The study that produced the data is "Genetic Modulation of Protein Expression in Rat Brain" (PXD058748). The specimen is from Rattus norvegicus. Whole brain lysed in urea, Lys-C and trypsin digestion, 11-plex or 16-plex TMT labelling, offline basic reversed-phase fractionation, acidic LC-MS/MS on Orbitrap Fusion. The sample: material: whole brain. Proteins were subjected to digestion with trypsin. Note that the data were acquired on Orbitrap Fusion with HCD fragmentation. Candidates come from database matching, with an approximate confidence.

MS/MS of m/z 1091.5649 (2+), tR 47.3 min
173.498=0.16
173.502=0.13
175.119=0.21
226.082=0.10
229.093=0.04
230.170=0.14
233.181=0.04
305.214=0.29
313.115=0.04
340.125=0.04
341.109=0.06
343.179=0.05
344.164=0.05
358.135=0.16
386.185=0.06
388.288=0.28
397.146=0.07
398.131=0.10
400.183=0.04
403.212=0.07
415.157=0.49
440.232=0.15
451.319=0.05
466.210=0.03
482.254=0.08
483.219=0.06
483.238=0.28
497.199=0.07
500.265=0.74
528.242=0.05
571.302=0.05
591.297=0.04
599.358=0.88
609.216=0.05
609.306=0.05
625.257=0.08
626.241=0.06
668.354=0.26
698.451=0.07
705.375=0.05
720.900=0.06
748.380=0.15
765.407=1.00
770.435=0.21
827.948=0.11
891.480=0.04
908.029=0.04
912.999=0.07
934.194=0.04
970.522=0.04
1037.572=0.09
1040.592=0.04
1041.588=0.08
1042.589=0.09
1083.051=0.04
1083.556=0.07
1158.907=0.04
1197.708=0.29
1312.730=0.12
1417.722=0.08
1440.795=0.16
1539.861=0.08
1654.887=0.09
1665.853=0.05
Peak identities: 175.119 y1 +R, 403.212 y3 +PM, 500.265 y4 +P, 571.302 y5 +A, 668.354 y6 +P, 765.407 y7 +P, 1197.708 y8 +K[TMTpro], 599.358 y8^2, 1312.730 y9 +D, 1440.795 y10 +Q, 720.900 y10^2, 1539.861 y11 +V, 770.435 y11^2, 1654.887 y12 +D, 827.948 y12^2, 912.999 y14^2 +GL, 358.135 b3 +[Acetyl]-SNN, 415.157 b4 +G, 528.242 b5 +L, 1417.722 b10, 386.185 y3-NH3, 482.254 y4-H2O, 483.238 y4-NH3, 748.380 y7-NH3, 226.082 b2-H2O, 340.125 b3-H2O, 341.109 b3-NH3, 397.146 b4-H2O, 398.131 b4-NH3, 625.257 b6-H2O, 626.241 b6-NH3, 1665.853 b13-NH3, 1083.051 parent-NH3^2, 229.093 internal-NN, 400.183 internal-NGLD, 591.297 internal-PPAPPM, 698.451 internal-K[TMTpro]PPA, 305.214 whole tag, 1083.556 parent-NH3^2 13C
Peptide: [Acetyl]-SNNGLDVQDK[TMTpro]PPAPPMR
Assignment confidence: very high
PTMs: acetylation on the N-terminus and a TMTpro tag on K10
Elemental formula: C87[13C]7H153N25[15N]2O30S
Theoretical neutral mass: 2181.1173 Da
Error: -0.9 ppm
Bond coverage: 13 of 16
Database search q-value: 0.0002
Residues whose order the peaks leave open: S1-N3, P15-M16